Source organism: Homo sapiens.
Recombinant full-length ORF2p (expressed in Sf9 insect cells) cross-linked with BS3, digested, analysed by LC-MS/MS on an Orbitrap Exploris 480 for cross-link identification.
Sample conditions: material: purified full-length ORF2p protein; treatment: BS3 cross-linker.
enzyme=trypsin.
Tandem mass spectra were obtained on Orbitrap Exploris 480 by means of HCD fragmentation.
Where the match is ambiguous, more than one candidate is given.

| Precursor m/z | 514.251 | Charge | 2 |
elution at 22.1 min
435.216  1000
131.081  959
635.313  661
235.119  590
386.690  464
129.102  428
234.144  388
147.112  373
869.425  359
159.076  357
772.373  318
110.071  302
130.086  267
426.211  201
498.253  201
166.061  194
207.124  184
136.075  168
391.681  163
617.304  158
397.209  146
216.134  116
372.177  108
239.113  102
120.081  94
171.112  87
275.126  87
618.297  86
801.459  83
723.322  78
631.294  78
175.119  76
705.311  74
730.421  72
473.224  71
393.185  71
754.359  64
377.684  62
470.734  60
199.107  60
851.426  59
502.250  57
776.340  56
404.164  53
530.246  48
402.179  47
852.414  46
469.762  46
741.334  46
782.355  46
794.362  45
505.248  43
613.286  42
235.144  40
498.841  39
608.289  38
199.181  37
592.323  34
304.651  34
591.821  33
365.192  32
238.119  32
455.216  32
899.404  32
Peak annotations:
mz,ion
110.07,imm H
129.10,y_1-18
130.09,y_1-17
131.08,a_2
136.08,imm Y
147.11,y_1
159.08,b_2
207.12,internal-PH-28
216.13,y_2-18
234.14,y_2
235.12,internal-PH
238.12,b_3-18
239.11,internal-HT
275.13,internal-HH
365.19,a_4
372.18,internal-PHH
377.68,y_6-18^2
386.69,y_6^2
393.19,b_4
397.21,y_3
402.18,internal-HTY
426.21,y_7-18^2
435.22,y_7^2
470.73,y_8^2
473.22,internal-PHHT
498.25,y_4
502.25,a_5
505.25,precursor-18^2
530.25,b_5
613.29,b_6-18
617.30,y_5-18
631.29,b_6
635.31,y_5
723.32,internal-PHHTYS
754.36,y_6-18
772.37,y_6
776.34,b_7-18
794.36,b_7
869.43,y_7
Best hit: SAPHHTYSK (0.99)
Modified residues: none
Chemical formula: C45H66N14O14
Theoretical neutral mass: 1026.4883 Da
Share of listed intensity explained: 85%
Source protein: LINE-1 retrotransposable element ORF2 protein (O00370)
Location: 195-203
Peptide ends: one end was not made by the enzyme
Order not fixed by the main ion series: none